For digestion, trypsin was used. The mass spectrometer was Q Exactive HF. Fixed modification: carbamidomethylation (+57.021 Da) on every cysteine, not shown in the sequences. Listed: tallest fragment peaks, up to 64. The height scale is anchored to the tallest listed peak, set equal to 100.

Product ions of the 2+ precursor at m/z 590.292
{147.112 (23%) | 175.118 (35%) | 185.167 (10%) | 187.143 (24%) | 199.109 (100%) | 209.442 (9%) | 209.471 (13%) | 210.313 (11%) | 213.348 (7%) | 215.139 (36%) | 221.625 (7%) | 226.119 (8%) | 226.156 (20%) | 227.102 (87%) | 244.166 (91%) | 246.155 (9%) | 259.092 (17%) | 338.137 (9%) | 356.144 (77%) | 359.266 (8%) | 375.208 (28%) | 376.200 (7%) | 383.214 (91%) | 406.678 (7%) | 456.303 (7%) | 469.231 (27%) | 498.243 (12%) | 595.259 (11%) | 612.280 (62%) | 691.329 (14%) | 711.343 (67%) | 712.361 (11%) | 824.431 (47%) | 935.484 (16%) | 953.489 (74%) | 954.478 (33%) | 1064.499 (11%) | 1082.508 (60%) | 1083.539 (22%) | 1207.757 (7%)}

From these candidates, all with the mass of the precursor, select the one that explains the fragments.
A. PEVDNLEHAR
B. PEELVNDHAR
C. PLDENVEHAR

B, that is, PEELVNDHAR. b and y ions matched: 6 for A, 12 for B and 4 for C.

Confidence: 0.99
Peak annotations:
199.109 → a2
383.214 → y3
227.102 → b2
356.144 → b3
953.489 → y8
711.343 → y6
612.280 → y5
1082.508 → y9
824.431 → y7
175.118 → y1
469.231 → b4
259.092 → int(EE)
935.484 → y8-H2O
498.243 → y4
595.259 → y5-NH3
1064.499 → y9-H2O
246.155 → y2
338.137 → b3-H2O